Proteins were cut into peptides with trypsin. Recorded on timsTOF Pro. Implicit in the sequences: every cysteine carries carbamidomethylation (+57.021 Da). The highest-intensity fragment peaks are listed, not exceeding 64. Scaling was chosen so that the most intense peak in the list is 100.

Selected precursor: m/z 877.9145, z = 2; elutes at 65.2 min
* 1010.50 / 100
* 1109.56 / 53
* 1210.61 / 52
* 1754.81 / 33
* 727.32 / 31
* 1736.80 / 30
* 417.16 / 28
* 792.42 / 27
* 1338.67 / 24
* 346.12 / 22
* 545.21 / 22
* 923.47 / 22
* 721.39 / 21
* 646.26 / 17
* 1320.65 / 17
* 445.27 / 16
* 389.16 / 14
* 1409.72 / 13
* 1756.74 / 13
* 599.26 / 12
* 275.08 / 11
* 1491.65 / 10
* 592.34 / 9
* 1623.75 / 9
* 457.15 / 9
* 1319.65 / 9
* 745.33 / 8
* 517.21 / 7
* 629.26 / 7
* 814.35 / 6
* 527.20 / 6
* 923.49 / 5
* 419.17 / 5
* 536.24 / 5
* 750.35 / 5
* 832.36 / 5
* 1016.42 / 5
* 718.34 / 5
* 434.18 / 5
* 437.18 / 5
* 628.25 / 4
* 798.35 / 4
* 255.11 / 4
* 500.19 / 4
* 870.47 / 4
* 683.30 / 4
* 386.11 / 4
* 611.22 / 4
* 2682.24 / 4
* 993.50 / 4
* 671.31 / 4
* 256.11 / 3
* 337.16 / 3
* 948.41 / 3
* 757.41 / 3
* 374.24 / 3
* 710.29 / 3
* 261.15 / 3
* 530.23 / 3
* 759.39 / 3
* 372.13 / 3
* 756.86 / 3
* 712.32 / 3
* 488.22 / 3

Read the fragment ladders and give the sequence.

The precursor at m/z 877.9145 with charge 2+ has a neutral mass of 1753.814 Da.

y ladder, starting at 19.018 for water plus a proton, read from the C-terminus:
y2 261.15: +242.13 = a gap (could be E + L/I, or K + N, in either order)
y3 374.24: +113.09 = L/I
y4 445.27: +71.03 = A
y5 592.34: +147.07 = F
y6 721.39: +129.05 = E
y7 792.42: +71.03 = A
y8 923.47: +131.05 = M
y9 1010.50: +87.03 = S
y10 1109.56: +99.06 = V
y11 1210.61: +101.05 = T
y12 1338.67: +128.06 = Q
y13 1409.72: +71.05 = A
The last y ion falls 345.10 short of MH+, which corresponds to an unresolved gap

The b ions, taken from the N-terminus, build up from a proton (1.007):
b 275.08: +274.07 = a gap (could be C(+57.02) + N, in either order)
b 346.12: +71.04 = A
b 417.16: +71.04 = A
b 545.21: +128.05 = Q
b 646.26: +101.05 = T
b 745.33: +99.07 = V
b 832.36: +87.03 = S

These singly charged ions give only part of the sequence: [274.07]AAQTVSMAEFAL[242.13]. Each L may be isoleucine.

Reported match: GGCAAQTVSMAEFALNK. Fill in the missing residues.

The gap of 274.07 is GGC[+57.0215], calculated 274.074.
The gap of 242.13 is NK, calculated 242.138.
The whole peptide comes to 1753.813 Da, against 1753.814 measured.

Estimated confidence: 99%
Assignments: y2+ (261.15), y3+ (374.24), y4+ (445.27), y5+ (592.34), y6+ (721.39), y7+ (792.42), y8+ (923.47), y9+ (1010.50), y10+ (1109.56), y11+ (1210.61), y12+ (1338.67), y13+ (1409.72), b3+ (275.08), b4+ (346.12), b5+ (417.16), b6+ (545.21), b7+ (646.26), b8+ (745.33), b9+ (832.36), y12-H2O+ (1320.65), y15-NH3+ (1623.75), b6-H2O+ (527.20), b7-H2O+ (628.25), b8-H2O+ (727.32), b9-H2O+ (814.35), b11-H2O+ (1016.42), a5+ (389.16), a6+ (517.21), precursor+ (1754.81)